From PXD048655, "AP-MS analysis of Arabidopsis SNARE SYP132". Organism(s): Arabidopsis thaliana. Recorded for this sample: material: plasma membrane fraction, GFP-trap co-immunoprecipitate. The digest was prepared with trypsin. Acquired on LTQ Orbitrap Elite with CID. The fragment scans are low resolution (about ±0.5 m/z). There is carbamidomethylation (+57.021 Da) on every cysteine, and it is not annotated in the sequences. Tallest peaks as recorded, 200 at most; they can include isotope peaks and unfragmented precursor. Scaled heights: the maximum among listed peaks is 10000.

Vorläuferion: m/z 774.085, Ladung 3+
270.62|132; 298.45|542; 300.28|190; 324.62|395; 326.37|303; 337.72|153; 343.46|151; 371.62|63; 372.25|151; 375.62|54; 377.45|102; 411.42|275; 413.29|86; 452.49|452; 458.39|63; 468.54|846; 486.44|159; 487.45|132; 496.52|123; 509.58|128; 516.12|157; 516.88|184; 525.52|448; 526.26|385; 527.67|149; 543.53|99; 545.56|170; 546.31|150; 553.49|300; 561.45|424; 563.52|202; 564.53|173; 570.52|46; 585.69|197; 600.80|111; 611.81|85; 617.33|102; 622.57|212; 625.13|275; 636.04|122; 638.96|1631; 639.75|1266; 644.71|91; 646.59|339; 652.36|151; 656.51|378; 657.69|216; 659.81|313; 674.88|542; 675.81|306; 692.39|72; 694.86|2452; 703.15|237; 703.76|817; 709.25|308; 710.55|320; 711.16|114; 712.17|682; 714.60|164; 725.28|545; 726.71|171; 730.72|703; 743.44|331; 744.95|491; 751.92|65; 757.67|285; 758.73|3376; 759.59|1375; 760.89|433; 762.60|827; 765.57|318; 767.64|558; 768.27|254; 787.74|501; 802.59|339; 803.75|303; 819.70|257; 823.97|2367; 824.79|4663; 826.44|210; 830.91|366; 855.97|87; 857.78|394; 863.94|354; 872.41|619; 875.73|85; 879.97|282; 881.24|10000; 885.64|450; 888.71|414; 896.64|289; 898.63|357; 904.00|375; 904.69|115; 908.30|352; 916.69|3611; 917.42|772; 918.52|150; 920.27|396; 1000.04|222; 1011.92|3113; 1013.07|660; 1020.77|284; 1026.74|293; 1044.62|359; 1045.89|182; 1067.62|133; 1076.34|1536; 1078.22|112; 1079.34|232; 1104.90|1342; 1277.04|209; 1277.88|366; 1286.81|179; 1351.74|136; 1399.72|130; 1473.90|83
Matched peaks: 561.45 b5, 638.96 y11^2+, 694.86 y12-17^2+, 703.15 y12^2+, 767.64 y13^2+, 823.97 y14^2+, 830.91 b14^2+, 1044.62 b9
Leading candidate: LGEW(+3.99)ALLEQPYIKDDSVLVK, probability 0.35